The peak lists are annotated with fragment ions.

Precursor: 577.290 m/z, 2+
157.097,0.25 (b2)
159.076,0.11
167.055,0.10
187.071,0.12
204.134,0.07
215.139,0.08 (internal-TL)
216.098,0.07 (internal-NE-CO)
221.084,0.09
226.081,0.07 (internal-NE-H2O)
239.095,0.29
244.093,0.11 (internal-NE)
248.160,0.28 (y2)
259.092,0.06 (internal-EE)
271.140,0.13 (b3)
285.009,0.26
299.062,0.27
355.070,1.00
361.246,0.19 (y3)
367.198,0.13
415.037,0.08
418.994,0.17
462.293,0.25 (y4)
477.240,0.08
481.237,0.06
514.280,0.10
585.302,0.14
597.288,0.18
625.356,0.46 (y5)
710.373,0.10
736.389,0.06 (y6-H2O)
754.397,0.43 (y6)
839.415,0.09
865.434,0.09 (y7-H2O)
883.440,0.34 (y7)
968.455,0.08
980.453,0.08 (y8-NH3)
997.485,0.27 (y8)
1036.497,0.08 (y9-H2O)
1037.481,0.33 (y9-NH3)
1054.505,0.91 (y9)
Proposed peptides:
* VGNEEYTLTK, 99%
Modifications: none; Elemental formula: C50H80N12O19; Calculated monoisotopic mass: 1152.5663 Da; Matched intensity: 56%; Bond coverage: 8 of 9; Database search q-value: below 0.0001; Neutral mass: 1152.565 Da
Probably mixed in: GEEEITEYGK [z=2] - b2 187.071, y2 204.134, y3 367.198, y5 597.288, y6 710.373, y7 839.415, y8 968.455

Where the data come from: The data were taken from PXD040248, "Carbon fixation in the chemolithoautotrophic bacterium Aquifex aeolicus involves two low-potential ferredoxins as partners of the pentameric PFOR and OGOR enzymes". Source organism: Aquifex aeolicus. Protease for the digest: trypsin. MS/MS on Q Exactive, fragmentation by HCD.